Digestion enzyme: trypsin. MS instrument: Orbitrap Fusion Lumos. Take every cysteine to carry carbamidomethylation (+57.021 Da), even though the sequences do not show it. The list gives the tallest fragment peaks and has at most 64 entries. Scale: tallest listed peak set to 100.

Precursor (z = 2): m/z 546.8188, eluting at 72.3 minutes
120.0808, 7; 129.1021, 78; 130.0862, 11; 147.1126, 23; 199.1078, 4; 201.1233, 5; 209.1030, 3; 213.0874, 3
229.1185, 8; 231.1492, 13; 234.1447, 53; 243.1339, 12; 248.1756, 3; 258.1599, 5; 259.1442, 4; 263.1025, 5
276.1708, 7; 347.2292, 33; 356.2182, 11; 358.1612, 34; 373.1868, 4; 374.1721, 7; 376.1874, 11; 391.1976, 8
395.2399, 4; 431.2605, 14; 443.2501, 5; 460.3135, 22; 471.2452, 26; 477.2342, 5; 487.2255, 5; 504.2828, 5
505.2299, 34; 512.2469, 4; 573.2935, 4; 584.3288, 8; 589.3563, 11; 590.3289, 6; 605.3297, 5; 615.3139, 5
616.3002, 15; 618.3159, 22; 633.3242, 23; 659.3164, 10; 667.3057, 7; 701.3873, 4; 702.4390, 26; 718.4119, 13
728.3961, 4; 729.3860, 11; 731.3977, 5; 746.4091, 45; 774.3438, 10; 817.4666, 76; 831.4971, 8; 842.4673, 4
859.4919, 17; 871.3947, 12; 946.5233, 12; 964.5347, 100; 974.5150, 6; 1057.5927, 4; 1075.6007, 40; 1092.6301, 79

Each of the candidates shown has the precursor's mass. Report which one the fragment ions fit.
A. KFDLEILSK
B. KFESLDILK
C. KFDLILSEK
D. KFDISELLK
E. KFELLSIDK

Selected: A, KFDLEILSK.

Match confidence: 99%
Fragment assignments:
  120.0808 Imm-F
  129.1021 y1-H2O
  130.0862 y1-NH3
  147.1126 y1
  201.1233 internal LS
  229.1185 internal DL
  234.1447 y2
  243.1339 internal LE
  248.1756 a2
  258.1599 b2-H2O
  259.1442 b2-NH3
  263.1025 internal FD
  276.1708 b2
  347.2292 y3
  356.2182 internal LEI
  358.1612 internal DLE
  373.1868 b3-H2O
  374.1721 b3-NH3
  376.1874 internal FDL
  391.1976 b3
  443.2501 internal EILS
  460.3135 y4
  471.2452 internal DLEI
  504.2828 b4
  505.2299 internal FDLE
  589.3563 y5
  605.3297 a5
  615.3139 b5-H2O
  616.3002 b5-NH3
  633.3242 b5
  702.4390 y6
  718.4119 a6
  728.3961 b6-H2O
  729.3860 b6-NH3
  746.4091 b6
  817.4666 y7
  831.4971 a7
  842.4673 b7-NH3
  859.4919 b7
  946.5233 b8
  964.5347 y8
  1092.6301 p